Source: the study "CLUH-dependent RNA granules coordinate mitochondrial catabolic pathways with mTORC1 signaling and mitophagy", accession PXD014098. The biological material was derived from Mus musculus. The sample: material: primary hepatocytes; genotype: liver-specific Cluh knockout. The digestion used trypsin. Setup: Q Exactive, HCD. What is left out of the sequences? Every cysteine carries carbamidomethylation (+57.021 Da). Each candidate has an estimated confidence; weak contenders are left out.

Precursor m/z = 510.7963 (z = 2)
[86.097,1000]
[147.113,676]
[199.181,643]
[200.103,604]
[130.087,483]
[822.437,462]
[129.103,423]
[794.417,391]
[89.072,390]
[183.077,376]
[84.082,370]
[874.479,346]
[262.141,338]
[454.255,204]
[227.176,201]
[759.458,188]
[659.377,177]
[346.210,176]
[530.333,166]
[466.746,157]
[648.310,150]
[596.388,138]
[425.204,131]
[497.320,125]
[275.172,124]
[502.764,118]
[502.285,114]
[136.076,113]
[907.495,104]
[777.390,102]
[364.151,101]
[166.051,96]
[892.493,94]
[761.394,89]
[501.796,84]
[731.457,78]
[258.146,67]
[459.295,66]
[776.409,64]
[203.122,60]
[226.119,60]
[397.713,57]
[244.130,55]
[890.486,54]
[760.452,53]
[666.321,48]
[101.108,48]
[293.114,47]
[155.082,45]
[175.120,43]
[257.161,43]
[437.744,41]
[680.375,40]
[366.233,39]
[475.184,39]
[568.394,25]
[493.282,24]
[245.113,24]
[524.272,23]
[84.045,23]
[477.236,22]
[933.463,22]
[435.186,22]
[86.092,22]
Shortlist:
- LLNRVYDK | 0.99
Mods: none
Elemental formula: C46H77N13O13
Calculated mass: 1019.5764 Da
Backbone bonds with an ion: 7 of 7
Protein: Long-chain-fatty-acid--CoA ligase 5 (Acsl5, Q8JZR0)
Protein positions: 354-361
Species: Mus musculus
Marked peaks:
- imm(K-NH3), 84.082
- imm(L/I), 86.097
- imm(K), 101.108
- y1-H2O, 129.103
- y1-NH3, 130.087
- imm(Y), 136.076
- y1, 147.113
- a2, 199.181
- b2, 227.176
- y2-H2O, 244.130
- y2-NH3, 245.113
- y2, 262.141
- y6++, 397.713
- y3, 425.204
- b7++, 437.744
- y7++, 454.255
- b4, 497.320
- p-H2O++, 501.796
- p-NH3++, 502.285
- y4, 524.272
- a5, 568.394
- b5, 596.388
- y5, 680.375
- a6, 731.457
- b6, 759.458
- y6-H2O, 776.409
- y6-NH3, 777.390
- y6, 794.417
- b7, 874.479
- y7, 907.495